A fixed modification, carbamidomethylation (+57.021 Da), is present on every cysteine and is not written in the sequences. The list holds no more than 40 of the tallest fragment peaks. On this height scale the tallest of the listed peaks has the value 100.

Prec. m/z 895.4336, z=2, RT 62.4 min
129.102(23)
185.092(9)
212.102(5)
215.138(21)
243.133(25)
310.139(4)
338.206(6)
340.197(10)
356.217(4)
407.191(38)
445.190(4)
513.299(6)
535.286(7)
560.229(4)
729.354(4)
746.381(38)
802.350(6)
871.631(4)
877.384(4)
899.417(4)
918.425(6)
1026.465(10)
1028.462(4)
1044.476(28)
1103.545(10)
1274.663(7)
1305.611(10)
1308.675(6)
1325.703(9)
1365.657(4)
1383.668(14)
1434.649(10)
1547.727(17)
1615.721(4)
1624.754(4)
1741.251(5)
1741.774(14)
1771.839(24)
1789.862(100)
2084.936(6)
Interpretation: EILESDGKGDPNKPSGF
Confidence in the match: 0.99
Lower-ranked matches: none close
Modifications: none
Formula: C77H120N20O29
Monoisotopic mass: 1788.8530 Da
Mass error: -0.2 ppm
Share of listed intensity explained: 74%
Organism: Mus musculus
Observed mass: 1788.853 Da
Order not shown by the fragments: E1-I2, S5-D6, G7-K8, G9-D10, P11-N12, S15-F17
Fragment matches: internal PS (185.092); internal PN (212.102); a2 (215.138); b2 (243.133); y3 (310.139); b3-H2O (338.206); internal PNK (340.197); b3 (356.217); y4 (407.191); internal LESD (445.190); y5 (535.286); y7-NH3 (729.354); y7 (746.381); y9 (918.425); b10-H2O (1026.465); b10 (1044.476); y11 (1103.545); y13 (1305.611); b13-H2O (1365.657); b13 (1383.668); y14 (1434.649); y15 (1547.727); parent (1789.862)

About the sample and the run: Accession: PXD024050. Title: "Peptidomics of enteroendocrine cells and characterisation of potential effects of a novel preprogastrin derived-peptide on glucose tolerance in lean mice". Organism of origin: Mus musculus. Enzyme field: none; sample not digested. Analysis was carried out on Q Exactive.